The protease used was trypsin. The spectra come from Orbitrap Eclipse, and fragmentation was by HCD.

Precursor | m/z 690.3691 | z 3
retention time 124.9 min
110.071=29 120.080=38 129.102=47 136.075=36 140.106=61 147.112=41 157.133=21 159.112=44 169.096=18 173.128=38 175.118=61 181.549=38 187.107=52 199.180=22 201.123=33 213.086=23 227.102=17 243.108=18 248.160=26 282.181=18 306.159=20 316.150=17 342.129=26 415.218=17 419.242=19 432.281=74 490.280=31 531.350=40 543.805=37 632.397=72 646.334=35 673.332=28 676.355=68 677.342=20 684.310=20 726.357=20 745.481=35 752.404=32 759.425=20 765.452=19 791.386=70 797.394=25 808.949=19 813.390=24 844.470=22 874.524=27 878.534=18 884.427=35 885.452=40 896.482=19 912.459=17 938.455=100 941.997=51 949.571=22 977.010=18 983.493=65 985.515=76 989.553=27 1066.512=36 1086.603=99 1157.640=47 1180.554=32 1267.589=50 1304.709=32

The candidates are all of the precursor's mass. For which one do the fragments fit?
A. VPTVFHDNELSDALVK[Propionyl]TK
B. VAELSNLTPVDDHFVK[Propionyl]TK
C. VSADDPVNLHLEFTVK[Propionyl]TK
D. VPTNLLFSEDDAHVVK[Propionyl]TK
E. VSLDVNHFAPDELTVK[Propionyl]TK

E
In terms of matched b and y ions, the counts are 5 for A, 5 for B, 9 for C, 5 for D and 19 for E.

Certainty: 90%
Peak labels:
110.07,imm. H
120.08,imm. F
129.10,y1-H2O
147.11,y1
159.11,a2
169.10,b2-H2O
173.13,int. SL-CO
187.11,b2
201.12,int. SL
213.09,int. PD
248.16,y2
282.18,b3-H2O
316.15,int. SLD
342.13,int. PDE
415.22,b4
432.28,y3
531.35,y4
543.81,y9++
632.40,y5
745.48,y6
874.52,y7
885.45,y15++
912.46,b8
942.00,y16++
983.49,b9
985.52,y17++
989.55,y8
1086.60,y9
1157.64,y10
1304.71,y11